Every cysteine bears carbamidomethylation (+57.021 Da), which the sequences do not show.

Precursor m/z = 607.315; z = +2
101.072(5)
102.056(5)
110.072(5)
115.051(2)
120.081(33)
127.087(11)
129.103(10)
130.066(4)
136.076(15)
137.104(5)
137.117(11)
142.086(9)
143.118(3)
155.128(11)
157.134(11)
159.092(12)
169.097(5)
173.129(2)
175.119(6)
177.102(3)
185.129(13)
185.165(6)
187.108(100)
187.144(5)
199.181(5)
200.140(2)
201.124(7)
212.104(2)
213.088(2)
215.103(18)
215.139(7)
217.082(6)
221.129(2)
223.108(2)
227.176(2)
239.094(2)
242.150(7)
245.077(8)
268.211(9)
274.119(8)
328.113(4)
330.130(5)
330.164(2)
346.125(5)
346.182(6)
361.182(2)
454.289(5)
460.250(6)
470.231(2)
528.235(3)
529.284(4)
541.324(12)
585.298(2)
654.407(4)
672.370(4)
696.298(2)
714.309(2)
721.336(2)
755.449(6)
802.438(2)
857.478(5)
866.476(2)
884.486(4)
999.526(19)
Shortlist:
1. DVDETISWIK[Label:13C(6)15N(2)] (prob. 0.99)
From protein: Spectrin alpha chain, non-erythrocytic 1 (SPTAN1, Q13813); Measured neutral mass: 1212.615 Da
Peaks accounted for: 102.056 imm E; 137.117 y1-H2O; 155.128 y1; 159.092 imm W; 173.129 internal-IS-CO; 187.108 a2; 187.144 internal-TI-CO; 201.124 internal-IS; 215.103 b2; 215.139 internal-TI; 217.082 internal-DE-CO; 245.077 internal-DE; 268.211 y2; 274.119 internal-SW; 328.113 internal-DET-H2O; 330.130 b3; 346.125 internal-DET; 454.289 y3; 541.324 y4; 654.407 y5; 755.449 y6; 866.476 y7-H2O; 884.486 y7; 999.526 y8

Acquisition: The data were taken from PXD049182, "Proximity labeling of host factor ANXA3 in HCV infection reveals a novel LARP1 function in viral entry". Sample conditions: organism: Homo sapiens; hepatitis C virus; strain: Huh7.5; material: cell lysate streptavidin pull-down; extract: biotinylated proteins, streptavidin enrichment, in-gel trypsin digest. Proteins were proteolysed with trypsin. Instrument: Q Exactive; fragmentation: HCD.